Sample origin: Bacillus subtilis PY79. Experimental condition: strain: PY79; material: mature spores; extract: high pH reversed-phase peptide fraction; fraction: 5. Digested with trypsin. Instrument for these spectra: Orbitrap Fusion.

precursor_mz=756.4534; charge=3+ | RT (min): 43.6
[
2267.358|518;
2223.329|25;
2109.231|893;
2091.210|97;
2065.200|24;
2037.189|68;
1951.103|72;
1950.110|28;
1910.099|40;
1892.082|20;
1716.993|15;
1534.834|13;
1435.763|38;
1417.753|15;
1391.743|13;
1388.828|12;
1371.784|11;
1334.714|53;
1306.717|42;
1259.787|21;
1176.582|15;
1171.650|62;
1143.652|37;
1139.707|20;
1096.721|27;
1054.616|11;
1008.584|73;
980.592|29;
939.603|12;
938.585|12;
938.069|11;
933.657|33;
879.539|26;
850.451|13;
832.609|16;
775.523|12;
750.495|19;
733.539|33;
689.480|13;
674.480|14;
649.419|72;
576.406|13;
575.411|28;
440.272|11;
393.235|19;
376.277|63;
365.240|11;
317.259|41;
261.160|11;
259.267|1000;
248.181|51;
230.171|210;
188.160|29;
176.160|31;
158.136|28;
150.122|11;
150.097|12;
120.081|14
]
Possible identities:
- (tmt)-YK(tmt)EEYYTVK(tmt)K(tmt) | 90%
Chemical formula: C96[13C]16H175N17[15N]4O27; Intensity explained: 34%; Cleavages seen: 9 of 9; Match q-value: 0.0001; Source protein: Spore coat protein C (cotC, P07790); Position in protein: 7-16; Measured neutral mass: 2266.338 Da
Peak labels: 230.171: cleaved tag | 365.240: a1 | 376.277: y1 | 393.235: b1 | 440.272: b3++ | 733.539: y2 | 750.495: b2 | 832.609: y3 | 879.539: b3 | 933.657: y4 | 938.069: y9++ | 980.592: a4 | 1008.584: b4 | 1096.721: y5 | 1143.652: a5 | 1171.650: b5 | 1259.787: y6 | 1306.717: a6 | 1334.714: b6 | 1388.828: y7 | 1417.753: b7-H2O | 1435.763: b7 | 1534.834: b8 | 1892.082: b9 | 2267.358: prec